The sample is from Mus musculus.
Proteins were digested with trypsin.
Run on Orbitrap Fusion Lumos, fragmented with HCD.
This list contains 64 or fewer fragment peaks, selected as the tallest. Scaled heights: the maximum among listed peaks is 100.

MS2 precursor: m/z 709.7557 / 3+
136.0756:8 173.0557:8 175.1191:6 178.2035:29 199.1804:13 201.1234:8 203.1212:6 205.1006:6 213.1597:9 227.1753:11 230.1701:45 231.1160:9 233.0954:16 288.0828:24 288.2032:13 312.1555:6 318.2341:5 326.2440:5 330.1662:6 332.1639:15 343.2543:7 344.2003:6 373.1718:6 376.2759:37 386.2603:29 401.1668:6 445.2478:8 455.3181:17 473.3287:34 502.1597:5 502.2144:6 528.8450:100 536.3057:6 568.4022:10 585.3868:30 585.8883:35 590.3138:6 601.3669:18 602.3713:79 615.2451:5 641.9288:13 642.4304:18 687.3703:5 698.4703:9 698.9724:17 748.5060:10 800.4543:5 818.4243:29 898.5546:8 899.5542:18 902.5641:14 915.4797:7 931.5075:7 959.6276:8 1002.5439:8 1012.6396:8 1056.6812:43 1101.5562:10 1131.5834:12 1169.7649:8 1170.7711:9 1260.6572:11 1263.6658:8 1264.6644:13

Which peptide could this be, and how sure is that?
GDDITMVLILPK[TMT6plex]PEK[TMT6plex] - 0.99

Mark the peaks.
173.0557  b2+
230.1701  whole tag
288.0828  b3+
312.1555  int(DIT-H2O)
326.2440  int(VLI)
330.1662  int(DIT)
332.1639  int(TMV)
344.2003  int(MVL)
373.1718  a4+
376.2759  y1+
401.1668  b4+
445.2478  int(ITMV)
502.2144  b5+
528.8450  y5++
568.4022  int(LPK[TMT6plex])
585.3868  y6++
585.8883  y6++ isotope
602.3713  y3+
615.2451  b6-H2O+
641.9288  y7++
642.4304  y7++ isotope
698.4703  y8++
959.6276  y4+
1056.6812  y5+
1169.7649  y6+
1170.7711  y6+ isotope

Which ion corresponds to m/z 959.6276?
Assignment for m/z 959.6276: y4+, i.e. the last 4 residues (KPEK), charge 1+.

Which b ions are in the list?
b2, b3, b4 and b5.

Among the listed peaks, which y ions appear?
y1, y3, y4, y5, y6, y7 and y8.

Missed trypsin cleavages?
No.